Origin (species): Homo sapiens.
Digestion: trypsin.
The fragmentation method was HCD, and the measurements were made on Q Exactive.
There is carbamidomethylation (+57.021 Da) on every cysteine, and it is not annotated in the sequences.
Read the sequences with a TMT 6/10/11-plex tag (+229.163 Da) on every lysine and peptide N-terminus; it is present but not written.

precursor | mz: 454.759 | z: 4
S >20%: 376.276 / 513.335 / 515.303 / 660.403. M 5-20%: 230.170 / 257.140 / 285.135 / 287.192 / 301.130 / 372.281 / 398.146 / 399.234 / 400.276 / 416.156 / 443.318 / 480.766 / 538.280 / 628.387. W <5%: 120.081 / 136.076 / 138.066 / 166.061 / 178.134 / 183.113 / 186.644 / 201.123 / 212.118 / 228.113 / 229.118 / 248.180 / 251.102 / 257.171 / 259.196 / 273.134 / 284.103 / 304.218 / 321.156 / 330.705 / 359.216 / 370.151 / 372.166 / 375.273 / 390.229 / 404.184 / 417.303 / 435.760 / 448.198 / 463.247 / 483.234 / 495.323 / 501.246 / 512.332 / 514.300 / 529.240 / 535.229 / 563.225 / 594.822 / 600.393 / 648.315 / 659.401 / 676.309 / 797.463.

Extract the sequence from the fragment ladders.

Precursor m/z = 454.759, charge = 4+, neutral mass = 1815.007 Da.

Stepping through the y ions from the C-terminus, beginning from water plus a proton (19.018):
y1 376.276: +357.258 = K(+229.16)
y2 513.335: +137.059 = H
y3 660.403: +147.068 = F
y4 797.463: +137.060 = H
From the last y ion to the whole peptide (MH+): 1018.55 = residues not identified by this step

Start at 1.007 (a proton) and follow the b series from the N-terminus:
b1 287.192: +286.185 = G with the terminal +229.16
b2 400.276: +113.084 = L/I
b3 515.303: +115.027 = D
b4 628.387: +113.084 = L/I

b 628.387 plus y 797.463 differs from the neutral mass plus two protons by 391.17 = residues not identified by this step

Combined: GLDL<gap 391.17>HFHK. These steps give only the mass of each gap. L = Leu or Ile.

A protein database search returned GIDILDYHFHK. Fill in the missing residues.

The gap of 391.17 is LDY, calculated 391.174.
Total: 1815.008 Da calculated, 1815.007 Da from the precursor.

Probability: 0.99
Assigned peaks: 515.303 (b3), 513.335 (y2), 376.276 (y1), 660.403 (y3), 230.170 (intact tag), 400.276 (b2), 416.156 (int(DYH)), 628.387 (b4), 287.192 (b1), 301.130 (int(YH)), 372.281 (a2), 285.135 (int(HF)), 399.234 (y4(2+)), 538.280 (y6(2+)), 257.140 (int(HF-CO)), 480.766 (y5(2+)), 257.171 (y2(2+)), 330.705 (y3(2+)), 136.076 (imm Y), 273.134 (int(YH-CO)), 594.822 (y7(2+)), 448.198 (int(YHF)), 201.123 (int(ID-CO)), 600.393 (a4), 529.240 (int(LDYH)), 259.196 (a1), 563.225 (int(DYHF)), 120.081 (imm F), 229.118 (int(ID)), 797.463 (y4), 495.323 (y2-H2O)